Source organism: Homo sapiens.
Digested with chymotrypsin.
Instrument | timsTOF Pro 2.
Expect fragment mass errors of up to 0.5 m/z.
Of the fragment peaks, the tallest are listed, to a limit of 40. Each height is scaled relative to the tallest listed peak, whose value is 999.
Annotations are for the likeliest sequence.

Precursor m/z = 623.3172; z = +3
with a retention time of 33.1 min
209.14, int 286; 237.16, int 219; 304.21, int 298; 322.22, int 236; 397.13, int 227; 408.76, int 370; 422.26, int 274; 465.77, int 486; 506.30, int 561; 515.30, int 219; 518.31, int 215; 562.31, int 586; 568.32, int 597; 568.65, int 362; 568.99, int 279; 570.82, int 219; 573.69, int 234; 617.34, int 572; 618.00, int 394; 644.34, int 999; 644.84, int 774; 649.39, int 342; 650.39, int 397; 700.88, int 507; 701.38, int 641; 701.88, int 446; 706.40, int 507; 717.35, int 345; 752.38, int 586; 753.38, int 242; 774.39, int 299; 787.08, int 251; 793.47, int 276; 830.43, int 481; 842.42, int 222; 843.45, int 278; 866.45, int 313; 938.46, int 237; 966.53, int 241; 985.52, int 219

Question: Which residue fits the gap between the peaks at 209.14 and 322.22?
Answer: The observed gap, 113.08, agrees with the residue mass of leucine or isoleucine (L/I), 113.08.

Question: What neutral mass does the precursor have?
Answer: 1866.930 Da. Working: subtract the proton mass 1.00728 from the m/z, then multiply by 3.

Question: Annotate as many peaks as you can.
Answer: b2 at 209.14, y2 at 237.16, b3-H2O at 304.21, b3 at 322.22, b8^2 at 422.26, b9^2 at 465.77, b10^2 at 515.30, b16^3 at 568.32, b11-H2O^2 at 570.82, p-H2O^3 at 617.34, b12^2 at 644.34, b6 at 649.39, b13^2 at 700.88, b7 at 706.40, y13^2 at 717.35, b14^2 at 752.38, y15^2 at 830.43, b8 at 843.45, y8 at 938.46

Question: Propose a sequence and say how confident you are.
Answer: HAIIVDGHSVEELCKAF
Reliability: confident

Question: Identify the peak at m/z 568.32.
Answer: The peak at m/z 568.32 comes from b16^3, that is, the first 16 residues (HAIIVDGHSVEELCKA), charge 3+.